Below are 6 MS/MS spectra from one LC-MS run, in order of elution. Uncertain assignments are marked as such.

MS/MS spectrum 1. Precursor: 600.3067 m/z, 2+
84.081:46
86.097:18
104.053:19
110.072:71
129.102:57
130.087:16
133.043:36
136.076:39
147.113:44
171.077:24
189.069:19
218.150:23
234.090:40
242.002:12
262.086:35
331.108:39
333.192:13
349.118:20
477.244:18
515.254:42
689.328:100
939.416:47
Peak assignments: no assignments
Peptide candidates: unassigned

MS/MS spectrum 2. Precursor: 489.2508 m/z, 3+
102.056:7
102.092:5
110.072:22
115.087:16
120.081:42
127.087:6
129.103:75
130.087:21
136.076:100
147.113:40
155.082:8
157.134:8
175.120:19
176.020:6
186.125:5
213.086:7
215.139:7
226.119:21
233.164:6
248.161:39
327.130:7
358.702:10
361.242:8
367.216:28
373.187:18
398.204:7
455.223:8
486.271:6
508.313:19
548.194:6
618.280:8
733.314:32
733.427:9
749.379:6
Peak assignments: no assignments
Peptide candidates: not identified

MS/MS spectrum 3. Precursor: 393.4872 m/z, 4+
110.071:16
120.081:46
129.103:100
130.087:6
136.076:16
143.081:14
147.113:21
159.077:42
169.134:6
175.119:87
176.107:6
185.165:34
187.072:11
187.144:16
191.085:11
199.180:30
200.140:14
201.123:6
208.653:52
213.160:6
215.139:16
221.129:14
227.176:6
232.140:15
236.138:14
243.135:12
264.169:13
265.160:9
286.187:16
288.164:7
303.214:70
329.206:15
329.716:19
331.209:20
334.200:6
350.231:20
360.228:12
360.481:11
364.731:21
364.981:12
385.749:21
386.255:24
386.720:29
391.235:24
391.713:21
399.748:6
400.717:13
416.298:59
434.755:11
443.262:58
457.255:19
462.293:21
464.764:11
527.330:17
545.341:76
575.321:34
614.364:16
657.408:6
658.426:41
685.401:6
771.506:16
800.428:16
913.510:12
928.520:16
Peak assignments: no assignments
Peptide candidates: no confident match

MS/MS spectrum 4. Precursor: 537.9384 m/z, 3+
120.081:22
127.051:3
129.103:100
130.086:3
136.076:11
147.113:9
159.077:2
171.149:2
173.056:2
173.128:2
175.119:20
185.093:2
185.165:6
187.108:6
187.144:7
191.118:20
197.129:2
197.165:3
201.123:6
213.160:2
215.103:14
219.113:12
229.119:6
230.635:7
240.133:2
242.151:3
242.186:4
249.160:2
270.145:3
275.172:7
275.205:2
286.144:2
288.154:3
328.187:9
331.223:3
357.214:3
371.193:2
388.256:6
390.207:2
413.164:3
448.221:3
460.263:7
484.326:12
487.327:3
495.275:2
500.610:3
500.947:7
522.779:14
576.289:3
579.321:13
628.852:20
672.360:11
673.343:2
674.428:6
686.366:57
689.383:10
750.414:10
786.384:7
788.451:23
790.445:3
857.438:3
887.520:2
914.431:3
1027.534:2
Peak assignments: no assignments
Peptide candidates: unassigned

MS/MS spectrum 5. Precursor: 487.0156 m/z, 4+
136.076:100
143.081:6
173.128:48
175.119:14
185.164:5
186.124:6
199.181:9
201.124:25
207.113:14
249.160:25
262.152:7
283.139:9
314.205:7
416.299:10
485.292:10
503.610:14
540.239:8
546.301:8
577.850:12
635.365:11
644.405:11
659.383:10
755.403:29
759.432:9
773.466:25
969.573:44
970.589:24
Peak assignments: no assignments
Peptide candidates: no confident match

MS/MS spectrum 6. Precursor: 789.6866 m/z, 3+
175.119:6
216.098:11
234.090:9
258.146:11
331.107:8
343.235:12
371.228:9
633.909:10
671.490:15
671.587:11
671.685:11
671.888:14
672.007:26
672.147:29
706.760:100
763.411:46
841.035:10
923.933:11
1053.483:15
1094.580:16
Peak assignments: no assignments
Peptide candidates: not identified

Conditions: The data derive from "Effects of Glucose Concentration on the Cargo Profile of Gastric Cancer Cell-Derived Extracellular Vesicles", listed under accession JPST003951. The specimen is from Mus musculus. The study asks how glucose availability shapes the cargo of extracellular vesicles released by gastric cancer cells. GAN-KP mouse gastric cancer cells were cultured in normal glucose, high glucose or long-term high glucose (a model of chronic diabetes), and EVs from the conditioned media were profiled by proteomics and transcriptomics. Protease for the digest: trypsin. Source instrument: Q Exactive.